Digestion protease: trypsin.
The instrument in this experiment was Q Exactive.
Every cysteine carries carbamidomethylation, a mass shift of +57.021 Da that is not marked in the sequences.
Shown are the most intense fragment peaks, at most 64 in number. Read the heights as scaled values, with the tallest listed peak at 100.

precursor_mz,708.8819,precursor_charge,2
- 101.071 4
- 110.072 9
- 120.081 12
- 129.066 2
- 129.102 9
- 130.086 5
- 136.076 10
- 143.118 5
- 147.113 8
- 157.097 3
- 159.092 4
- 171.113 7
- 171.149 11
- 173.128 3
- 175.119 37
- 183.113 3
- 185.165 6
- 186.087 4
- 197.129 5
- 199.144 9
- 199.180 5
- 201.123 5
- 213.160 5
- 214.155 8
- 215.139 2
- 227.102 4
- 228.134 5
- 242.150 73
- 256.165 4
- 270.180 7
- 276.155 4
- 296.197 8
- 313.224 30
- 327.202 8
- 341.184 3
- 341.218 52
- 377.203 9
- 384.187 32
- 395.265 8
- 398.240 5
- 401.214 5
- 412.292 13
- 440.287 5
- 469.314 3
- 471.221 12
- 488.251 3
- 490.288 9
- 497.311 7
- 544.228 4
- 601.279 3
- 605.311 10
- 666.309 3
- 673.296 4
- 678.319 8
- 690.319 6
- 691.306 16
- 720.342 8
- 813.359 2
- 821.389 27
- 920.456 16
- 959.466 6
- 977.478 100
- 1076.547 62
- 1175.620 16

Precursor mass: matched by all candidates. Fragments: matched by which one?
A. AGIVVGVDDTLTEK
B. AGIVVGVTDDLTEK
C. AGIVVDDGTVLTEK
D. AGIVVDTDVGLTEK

Choice B, AGIVVGVTDDLTEK. A count of matched b and y ions gives 14 for A, 16 for B, 11 for C and 11 for D.

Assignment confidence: 99%
Fragment ions:
101.071: a2
129.066: b2
129.102: y1-H2O
130.086: y1-NH3
143.118: internal GI-CO
147.113: y1
157.097: internal VG
171.113: internal GI
171.149: internal VV-CO
173.128: internal VT-CO
183.113: internal VT-H2O
185.165: internal IV-CO
197.129: internal LT-H2O
199.144: internal VV
201.123: internal VT
213.160: internal IV
214.155: a3
215.139: internal LT
242.150: b3
256.165: internal VVG
270.180: internal GIV
276.155: y2
313.224: a4
341.218: b4
377.203: y3
412.292: a5
440.287: b5
469.314: a6
490.288: y4
497.311: b6
605.311: y5
720.342: y6
821.389: y7
920.456: y8
959.466: y9-H2O
977.478: y9
1076.547: y10
1175.620: y11